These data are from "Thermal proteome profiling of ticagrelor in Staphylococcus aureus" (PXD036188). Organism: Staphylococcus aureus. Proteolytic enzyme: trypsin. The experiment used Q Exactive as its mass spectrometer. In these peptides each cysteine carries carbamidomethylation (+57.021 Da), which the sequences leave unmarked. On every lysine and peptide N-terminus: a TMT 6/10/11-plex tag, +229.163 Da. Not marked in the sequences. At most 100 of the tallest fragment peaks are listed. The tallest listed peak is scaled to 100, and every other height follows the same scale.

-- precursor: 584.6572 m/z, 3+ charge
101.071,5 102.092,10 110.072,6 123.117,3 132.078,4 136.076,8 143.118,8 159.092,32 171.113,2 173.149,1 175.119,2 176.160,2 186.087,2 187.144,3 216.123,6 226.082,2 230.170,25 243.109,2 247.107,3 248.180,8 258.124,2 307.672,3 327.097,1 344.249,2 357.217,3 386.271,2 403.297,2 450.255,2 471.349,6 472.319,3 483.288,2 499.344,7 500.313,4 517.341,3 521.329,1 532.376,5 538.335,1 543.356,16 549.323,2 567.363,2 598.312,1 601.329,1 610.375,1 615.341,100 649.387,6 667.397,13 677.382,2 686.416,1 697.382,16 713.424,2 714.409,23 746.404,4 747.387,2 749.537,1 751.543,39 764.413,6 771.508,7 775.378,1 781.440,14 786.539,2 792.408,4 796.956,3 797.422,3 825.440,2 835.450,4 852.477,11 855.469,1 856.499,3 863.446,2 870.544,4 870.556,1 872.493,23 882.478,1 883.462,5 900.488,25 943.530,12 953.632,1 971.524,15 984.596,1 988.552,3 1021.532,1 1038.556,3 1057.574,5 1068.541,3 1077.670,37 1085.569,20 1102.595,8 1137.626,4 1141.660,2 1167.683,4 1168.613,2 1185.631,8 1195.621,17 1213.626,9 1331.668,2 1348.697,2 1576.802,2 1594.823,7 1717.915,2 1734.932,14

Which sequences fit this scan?
1) RNDVWANQYK | near certain

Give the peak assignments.
667.397 = y3, 781.440 = y4, 852.477 = y5, 1038.556 = y6, 1137.626 = y7, 386.271 = b1, 500.313 = b2, 615.341 = b3, 714.409 = b4, 900.488 = b5, 971.524 = b6, 1085.569 = b7, 1213.626 = b8, 521.329 = y2-H2O, 649.387 = y3-H2O, 764.413 = y4-NH3, 835.450 = y5-NH3, 1021.532 = y6-NH3, 483.288 = b2-NH3, 598.312 = b3-NH3, 697.382 = b4-NH3, 882.478 = b5-H2O, 883.462 = b5-NH3, 1068.541 = b7-NH3, 1195.621 = b8-H2O, 472.319 = a2, 686.416 = a4, 872.493 = a5, 943.530 = a6, 1057.574 = a7, 1185.631 = a8, 186.087 = int AN, 243.109 = int NQ, 258.124 = int WA, 101.071 = Imm-Q, 136.076 = Imm-Y, 159.092 = Imm-W, 230.170 = whole tag

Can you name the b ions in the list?
b1, b2, b3, b4, b5, b6, b7 and b8.

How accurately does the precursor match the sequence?
The m/z calculates to 584.6580, so the error is -1.3 ppm.

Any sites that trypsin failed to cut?
1, after R1.